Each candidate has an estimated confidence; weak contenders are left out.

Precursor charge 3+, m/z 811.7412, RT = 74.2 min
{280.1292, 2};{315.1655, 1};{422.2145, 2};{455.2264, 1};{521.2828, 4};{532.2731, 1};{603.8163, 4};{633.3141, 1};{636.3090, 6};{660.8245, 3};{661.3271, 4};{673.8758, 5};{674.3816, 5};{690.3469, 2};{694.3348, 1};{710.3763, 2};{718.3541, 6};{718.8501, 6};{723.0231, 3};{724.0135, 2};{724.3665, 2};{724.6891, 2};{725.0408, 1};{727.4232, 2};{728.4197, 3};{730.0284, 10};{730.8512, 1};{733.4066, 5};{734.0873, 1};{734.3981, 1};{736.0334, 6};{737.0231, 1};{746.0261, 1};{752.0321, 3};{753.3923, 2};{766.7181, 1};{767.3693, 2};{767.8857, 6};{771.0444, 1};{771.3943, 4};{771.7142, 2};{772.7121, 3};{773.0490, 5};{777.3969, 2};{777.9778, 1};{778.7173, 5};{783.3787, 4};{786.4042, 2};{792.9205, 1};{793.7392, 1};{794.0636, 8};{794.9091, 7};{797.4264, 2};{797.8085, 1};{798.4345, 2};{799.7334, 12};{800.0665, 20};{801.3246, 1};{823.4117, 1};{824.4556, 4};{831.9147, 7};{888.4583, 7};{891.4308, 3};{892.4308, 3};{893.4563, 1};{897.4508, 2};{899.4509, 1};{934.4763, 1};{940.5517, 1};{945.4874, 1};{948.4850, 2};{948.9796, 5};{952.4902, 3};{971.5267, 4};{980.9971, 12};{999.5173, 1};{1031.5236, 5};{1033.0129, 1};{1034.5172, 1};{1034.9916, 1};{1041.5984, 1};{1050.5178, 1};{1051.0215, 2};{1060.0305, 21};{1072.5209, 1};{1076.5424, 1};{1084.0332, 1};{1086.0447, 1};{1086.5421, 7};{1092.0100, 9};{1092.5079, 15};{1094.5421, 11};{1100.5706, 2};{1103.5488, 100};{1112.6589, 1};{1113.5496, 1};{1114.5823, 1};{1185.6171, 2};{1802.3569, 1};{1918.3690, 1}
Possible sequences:
- VQSGTGQIQVNDRPLEEYFPR (very strong)
Modifications: none
Chemical formula: C106H165N31O35
Calculated mass: 2432.2084 Da
Bonds covered: 14 of 20
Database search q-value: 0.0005
Stretches of unproven order: P14-L15, E16-R21
Peaks accounted for: 1103.5488 is y19 2+, 1060.0305 is y18 2+, 980.9971 is y16 2+, 1094.5421 is b11-H2O, 831.9147 is y13 2+, 888.4583 is y14 2+, 718.8501 is y11 2+ iso1, 736.0334 is y19 3+, 767.8857 is y12 2+, 718.3541 is y11 2+, 1031.5236 is y17 2+, 778.7173 is y20 3+, 771.3943 is b8, 603.8163 is y9 2+, 661.3271 is y10 2+, 952.4902 is y15 2+, 753.3923 is b8-H2O, 1051.0215 is y18-H2O 2+, 797.4264 is b15 2+, 455.2264 is b5-H2O, 1050.5178 is y8, 899.4509 is b9, 823.4117 is y13-NH3 2+, 315.1655 is b3, 1072.5209 is b19-H2O 2+

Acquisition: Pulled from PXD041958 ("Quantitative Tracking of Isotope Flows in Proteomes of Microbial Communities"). Experimental condition: organism: acid mine drainage microbial community; material: biofilm; time: time point 0; setting: laboratory bioreactor, 40 °C, aerobic. Digestion was done with trypsin. Data were collected with CID fragmentation on LTQ Orbitrap Velos.